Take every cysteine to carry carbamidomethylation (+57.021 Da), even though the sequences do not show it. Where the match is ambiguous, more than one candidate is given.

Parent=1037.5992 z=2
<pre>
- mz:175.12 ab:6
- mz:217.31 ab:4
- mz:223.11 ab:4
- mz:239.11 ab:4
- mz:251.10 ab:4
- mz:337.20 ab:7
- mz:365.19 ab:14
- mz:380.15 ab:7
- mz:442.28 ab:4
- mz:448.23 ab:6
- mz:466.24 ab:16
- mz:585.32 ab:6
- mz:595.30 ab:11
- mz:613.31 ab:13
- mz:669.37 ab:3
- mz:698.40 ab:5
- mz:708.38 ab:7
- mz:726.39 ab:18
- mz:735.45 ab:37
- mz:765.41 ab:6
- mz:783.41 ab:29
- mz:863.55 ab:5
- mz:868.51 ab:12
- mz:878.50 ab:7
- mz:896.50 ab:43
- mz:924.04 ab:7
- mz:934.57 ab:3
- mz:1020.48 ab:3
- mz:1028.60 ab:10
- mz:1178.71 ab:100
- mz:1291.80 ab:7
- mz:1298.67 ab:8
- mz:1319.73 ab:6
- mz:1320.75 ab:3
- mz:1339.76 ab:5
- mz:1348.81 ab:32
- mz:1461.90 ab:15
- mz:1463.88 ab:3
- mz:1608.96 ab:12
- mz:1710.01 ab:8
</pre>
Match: AGVHTFLGIPFAKPPVGPLR
Confidence: very strong
Alternatives: none
Calculated mass: 2073.1888 Da | Precursor error: -2.4 ppm | Matched intensity: 90% | Bond coverage: 11 of 19 | Measured neutral mass: 2073.184 Da | Order not fixed by the main ion series: A1-V3, P10-A12, P14-V16, G17-L19
Labelled peaks:
y1	175.12
internal HT	239.11
a4	337.20
b4	365.19
y4	442.28
b5-H2O	448.23
b5	466.24
a6	585.32
b6-H2O	595.30
b6	613.31
a7	698.40
b7-H2O	708.38
b7	726.39
y7	735.45
b8-H2O	765.41
b8	783.41
y8	863.55
a9	868.51
b9-H2O	878.50
b9	896.50
y17²⁺	924.04
p-H2O²⁺	1028.60
y11	1178.71
y12	1291.80
b13	1339.76
y13	1348.81
y14	1461.90
y15	1608.96
y16	1710.01

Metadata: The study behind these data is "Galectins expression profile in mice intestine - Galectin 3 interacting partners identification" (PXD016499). Organism: Mus musculus. Sample conditions: strain: C57BL/6; material: jejunum enterocytes. Enzymatic digestion was performed using trypsin. These are HCD spectra.